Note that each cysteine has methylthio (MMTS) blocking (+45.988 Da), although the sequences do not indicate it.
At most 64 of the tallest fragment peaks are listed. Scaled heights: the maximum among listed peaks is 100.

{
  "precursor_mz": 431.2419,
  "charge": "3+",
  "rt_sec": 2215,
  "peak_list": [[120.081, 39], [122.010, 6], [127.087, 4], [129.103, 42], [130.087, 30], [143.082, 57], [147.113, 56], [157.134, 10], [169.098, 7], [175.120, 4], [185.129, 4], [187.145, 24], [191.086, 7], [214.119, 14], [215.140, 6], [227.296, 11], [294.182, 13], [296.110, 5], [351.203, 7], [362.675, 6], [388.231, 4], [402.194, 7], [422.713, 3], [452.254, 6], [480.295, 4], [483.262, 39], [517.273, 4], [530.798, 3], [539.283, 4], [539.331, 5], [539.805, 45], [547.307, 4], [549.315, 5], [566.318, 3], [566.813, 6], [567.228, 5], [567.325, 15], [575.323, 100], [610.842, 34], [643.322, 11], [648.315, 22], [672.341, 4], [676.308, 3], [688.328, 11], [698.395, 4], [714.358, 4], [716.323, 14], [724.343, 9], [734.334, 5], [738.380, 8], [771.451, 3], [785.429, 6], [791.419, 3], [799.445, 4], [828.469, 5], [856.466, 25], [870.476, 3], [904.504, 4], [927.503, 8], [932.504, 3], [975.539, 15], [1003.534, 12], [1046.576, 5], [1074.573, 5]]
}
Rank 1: AAALGR(me)GAASTGFK - 85%
Error: -0.4 ppm | Explained intensity: 62% | Bonds covered: 10 of 13 | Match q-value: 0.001 | Measured neutral mass: 1290.704 Da
Fragment ions: 147.113 y1; 294.182 y2; 351.203 y3; 452.254 y4; 539.283 y5; 738.380 y8; 483.262 y10++; 539.805 y11++; 575.323 y12++; 610.842 y13++; 143.082 b2; 214.119 b3; 129.103 y1-H2O; 130.087 y1-NH3; 530.798 y11-H2O++; 566.318 y12-H2O++; 566.813 y12-NH3++; 157.134 internal AL-CO; 185.129 internal AL; 120.081 F immonium

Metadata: organism=Arabidopsis thaliana. The study tests whether the nine ATG8 isoforms of Arabidopsis thaliana have specialised functions, using a nonuple atg8 mutant complemented with single isoforms. Proximity labelling proteomics (TurboID fused to ATG8A or ATG8H, with TurboID alone as control) in seedlings under nitrogen starvation or control medium identifies isoform-specific interactors. Recorded for this sample: strain: Col-0; material: seedlings, 7-day-old; extract: streptavidin pull-down of biotinylated proteins, on-bead trypsin digest. Proteins were cut into peptides with trypsin. Note that the data were acquired on Orbitrap Exploris 480 with HCD fragmentation.